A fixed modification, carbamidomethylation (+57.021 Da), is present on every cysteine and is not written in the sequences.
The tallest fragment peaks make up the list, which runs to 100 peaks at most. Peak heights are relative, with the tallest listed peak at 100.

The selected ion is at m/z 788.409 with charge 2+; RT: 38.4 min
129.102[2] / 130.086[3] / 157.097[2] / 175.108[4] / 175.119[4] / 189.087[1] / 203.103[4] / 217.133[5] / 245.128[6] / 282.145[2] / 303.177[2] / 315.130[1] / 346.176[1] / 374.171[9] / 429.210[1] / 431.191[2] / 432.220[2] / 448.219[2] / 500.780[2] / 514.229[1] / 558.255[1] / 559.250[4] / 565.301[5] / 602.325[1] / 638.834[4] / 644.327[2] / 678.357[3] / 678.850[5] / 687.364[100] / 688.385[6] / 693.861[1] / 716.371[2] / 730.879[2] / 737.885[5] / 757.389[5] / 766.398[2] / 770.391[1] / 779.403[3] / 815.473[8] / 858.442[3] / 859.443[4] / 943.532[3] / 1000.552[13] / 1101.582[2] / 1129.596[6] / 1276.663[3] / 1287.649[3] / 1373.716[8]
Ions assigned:
m/z 175.119: y1 +R
m/z 815.473: y8
m/z 943.532: y9 +Q
m/z 1000.552: y10 +G
m/z 500.780: y10 2+
m/z 1129.596: y11 +E
m/z 565.301: y11 2+
m/z 1276.663: y12 +F
m/z 638.834: y12 2+
m/z 1373.716: y13 +P
m/z 687.364: y13 2+
m/z 737.885: y14 2+ +T
m/z 203.103: b2 +TT
m/z 678.357: y13-H2O 2+
m/z 678.850: y13-NH3 2+
m/z 282.145: b3-H2O
m/z 429.210: b4-H2O
m/z 558.255: b5-H2O
m/z 175.108: a2
m/z 779.403: prec-H2O 2+
m/z 189.087: int. TS
m/z 217.133: int. PF-CO
m/z 245.128: int. PF
m/z 315.130: int. EGQ
m/z 346.176: int. TPF
m/z 374.171: int. PFE
m/z 431.191: int. PFEG
m/z 559.250: int. PFEGQ
Match: TTPFEGQKPGTSGLR
Posterior probability: 99%
Modifications: none | Elemental formula: C68H110N20O23 | Calculated mass: 1574.8053 Da | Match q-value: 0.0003 | Source protein: phosphoglucomutase (alpha-D-glucose-1,6-bisphosphate-dependent) (A0A0F7SJW7) | Order not shown by the fragments: K8-L14

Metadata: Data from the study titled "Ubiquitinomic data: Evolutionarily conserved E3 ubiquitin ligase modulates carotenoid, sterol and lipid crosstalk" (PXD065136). Sample species: Phaffia rhodozyma. Sample conditions: strain: CBS 6938; material: cells; time: 12 h culture; extract: K-ε-GG ubiquitin remnant peptide enrichment. The proteins had been digested by trypsin. Instrument used: Q Exactive HF-X. Fragmentation used: HCD.